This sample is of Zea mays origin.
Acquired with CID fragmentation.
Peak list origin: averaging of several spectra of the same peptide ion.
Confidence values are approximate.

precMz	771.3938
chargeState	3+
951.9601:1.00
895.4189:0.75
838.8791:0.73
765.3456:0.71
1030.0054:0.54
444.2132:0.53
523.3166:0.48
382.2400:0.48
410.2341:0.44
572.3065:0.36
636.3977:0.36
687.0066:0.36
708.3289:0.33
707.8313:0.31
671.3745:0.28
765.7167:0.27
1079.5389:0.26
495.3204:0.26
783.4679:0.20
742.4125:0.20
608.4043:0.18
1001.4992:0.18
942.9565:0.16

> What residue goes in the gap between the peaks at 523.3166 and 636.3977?
With a residue mass of 113.0841, leucine or isoleucine (L/I) matches the gap of 113.0811.

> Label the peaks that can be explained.
444.2132 is y4, 572.3065 is y5 +K, 671.3745 is y6 +V, 742.4125 is y7 +A, 707.8313 is y13++, 765.3456 is y14++ +N(+0.98), 838.8791 is y15++ +F, 895.4189 is y16++ +L, 951.9601 is y17++ +I, 1001.4992 is y18++ +V, 1030.0054 is y19++ +G, 687.0066 is y19+++, 1079.5389 is y20++ +V, 410.2341 is b5, 523.3166 is b6 +I, 636.3977 is b7 +L, 783.4679 is b8 +F, 942.9565 is y17-H2O++, 382.2400 is a5, 495.3204 is a6, 608.4043 is a7, 765.7167 is precursor-NH3+++, 708.3289 is y13++ isotope

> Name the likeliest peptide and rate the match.
GPVGVILFN(+0.98)HSDADFAVKPGDR, probability 99%